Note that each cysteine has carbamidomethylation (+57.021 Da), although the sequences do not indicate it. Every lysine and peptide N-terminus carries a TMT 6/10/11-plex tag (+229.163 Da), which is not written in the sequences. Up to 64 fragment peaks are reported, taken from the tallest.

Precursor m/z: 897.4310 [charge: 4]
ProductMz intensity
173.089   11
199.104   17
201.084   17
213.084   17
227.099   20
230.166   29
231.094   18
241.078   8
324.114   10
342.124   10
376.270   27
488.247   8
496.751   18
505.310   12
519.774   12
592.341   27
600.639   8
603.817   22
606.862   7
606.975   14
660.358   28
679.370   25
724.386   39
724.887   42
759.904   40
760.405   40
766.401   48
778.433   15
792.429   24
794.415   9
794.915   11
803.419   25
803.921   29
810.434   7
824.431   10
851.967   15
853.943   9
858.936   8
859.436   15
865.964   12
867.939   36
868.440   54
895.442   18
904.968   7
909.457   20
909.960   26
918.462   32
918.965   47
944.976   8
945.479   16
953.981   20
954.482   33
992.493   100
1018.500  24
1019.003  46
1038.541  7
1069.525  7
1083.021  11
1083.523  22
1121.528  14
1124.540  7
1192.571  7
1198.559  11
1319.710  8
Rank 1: SFTRGPYPALQASETAEETEAEPESSSEK
Confidence in the match: 0.99
Calculated monoisotopic mass: 3585.7364 Da | Explained intensity: 88% | Bonds covered: 21 of 28 | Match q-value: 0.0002 | Source protein: Triacylglycerol hydrolase DDHD2 (Ddhd2, Q80Y98) | Position in protein: 589-617 | Order not shown by the fragments: S1-G5, P6-Y7, P8-A9, T19-E20
Ions assigned: {"y1": 376.270, "y2": 505.310, "y3": 592.341, "y4": 679.370, "y5": 766.401, "y6": 895.442, "y7": 992.493, "y7²⁺": 496.751, "y8": 1121.528, "y9": 1192.571, "b5": 778.433, "b7": 1038.541, "b7²⁺": 519.774, "b9²⁺": 603.817, "b10": 1319.710, "b10²⁺": 660.358, "b11²⁺": 724.386, "b12²⁺": 759.904, "b13²⁺": 803.419, "b14²⁺": 867.939, "b15²⁺": 918.462, "b16²⁺": 953.981, "b17²⁺": 1018.500, "b18²⁺": 1083.021, "b13-H2O²⁺": 794.415, "b14-H2O²⁺": 858.936, "b15-H2O²⁺": 909.457, "b16-H2O²⁺": 944.976, "b19-H2O²⁺": 1124.540, "internal TA": 173.089, "internal EP-CO": 199.104, "internal AE": 201.084, "internal ET-H2O": 213.084, "internal EP": 227.099, "internal ET": 231.094, "tag ion": 230.166, "b11²⁺ 13C": 724.887, "b12²⁺ 13C": 760.405, "b13-H2O²⁺ 13C": 794.915, "b13²⁺ 13C": 803.921, "b14-H2O²⁺ 13C": 859.436, "b14²⁺ 13C": 868.440, "b15-H2O²⁺ 13C": 909.960, "b15²⁺ 13C": 918.965, "b16-H2O²⁺ 13C": 945.479, "b16²⁺ 13C": 954.482, "b17²⁺ 13C": 1019.003, "b18²⁺ 13C": 1083.523}

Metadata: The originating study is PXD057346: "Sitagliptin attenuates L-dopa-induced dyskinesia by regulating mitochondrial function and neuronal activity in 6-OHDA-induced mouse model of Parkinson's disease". This one is from Mus musculus. Experimental condition: run type: fraction series; material: striatum; mixed conditions: vehicle + L-dopa and sitagliptin + L-dopa; fraction: fraction 09. The enzyme used for digestion was trypsin. Instrument = Orbitrap Exploris 240; fragmentation = HCD.